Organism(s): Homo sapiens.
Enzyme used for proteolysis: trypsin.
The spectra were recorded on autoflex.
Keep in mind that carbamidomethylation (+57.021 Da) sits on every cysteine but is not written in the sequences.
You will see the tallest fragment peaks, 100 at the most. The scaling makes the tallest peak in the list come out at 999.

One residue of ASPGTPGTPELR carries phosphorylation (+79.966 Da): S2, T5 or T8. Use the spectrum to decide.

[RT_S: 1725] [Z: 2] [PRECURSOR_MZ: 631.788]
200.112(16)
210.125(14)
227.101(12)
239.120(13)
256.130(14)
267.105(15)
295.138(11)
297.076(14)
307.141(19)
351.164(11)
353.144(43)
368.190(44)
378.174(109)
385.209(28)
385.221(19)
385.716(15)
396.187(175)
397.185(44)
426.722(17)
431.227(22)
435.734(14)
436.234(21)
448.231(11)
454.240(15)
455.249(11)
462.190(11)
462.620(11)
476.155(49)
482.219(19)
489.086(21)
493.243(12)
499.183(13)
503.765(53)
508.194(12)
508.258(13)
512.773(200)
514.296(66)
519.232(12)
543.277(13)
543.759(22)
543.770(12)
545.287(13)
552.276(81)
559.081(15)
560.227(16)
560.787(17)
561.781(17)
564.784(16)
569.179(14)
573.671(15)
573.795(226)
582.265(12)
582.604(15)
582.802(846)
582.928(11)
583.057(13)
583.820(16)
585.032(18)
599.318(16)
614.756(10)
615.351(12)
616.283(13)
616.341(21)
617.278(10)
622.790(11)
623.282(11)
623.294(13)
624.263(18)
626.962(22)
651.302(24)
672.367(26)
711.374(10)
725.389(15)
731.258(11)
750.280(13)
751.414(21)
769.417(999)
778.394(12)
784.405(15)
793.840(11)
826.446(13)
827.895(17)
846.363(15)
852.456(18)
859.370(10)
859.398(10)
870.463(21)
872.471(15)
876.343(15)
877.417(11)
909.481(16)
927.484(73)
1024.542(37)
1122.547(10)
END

S2, not T5, is consistent with y10 2+ at 512.773, y9 at 927.484 and y10 at 1024.542. The fragment evidence, y10 2+ at 512.773, y7 at 769.417 and y9 at 927.484, agrees with S2 but not with T8. It is on S2, making the peptide AS(ph)PGTPGTPELR.

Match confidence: confident
Marked peaks: int PE at 227.101 | int PGT at 256.130 | b4-H3PO4 at 295.138 | y7 2+ at 385.209 | b5-H3PO4 at 396.187 | y8 2+ at 435.734 | y9-H2O 2+ at 455.249 | b5-H2O at 476.155 | int PGTPE at 482.219 | b6-H3PO4 at 493.243 | y10-H2O 2+ at 503.765 | y10 2+ at 512.773 | y4 at 514.296 | p-H3PO4 2+ at 582.802 | y5 at 615.351 | p-H2O 2+ at 622.790 | p-NH3 2+ at 623.282 | p-H2O 2+ M+1 at 623.294 | b8-H3PO4 at 651.302 | y6 at 672.367 | y7-H2O at 751.414 | y7 at 769.417 | y8-H2O at 852.456 | y8 at 870.463 | y9-H2O at 909.481 | y9 at 927.484 | y10 at 1024.542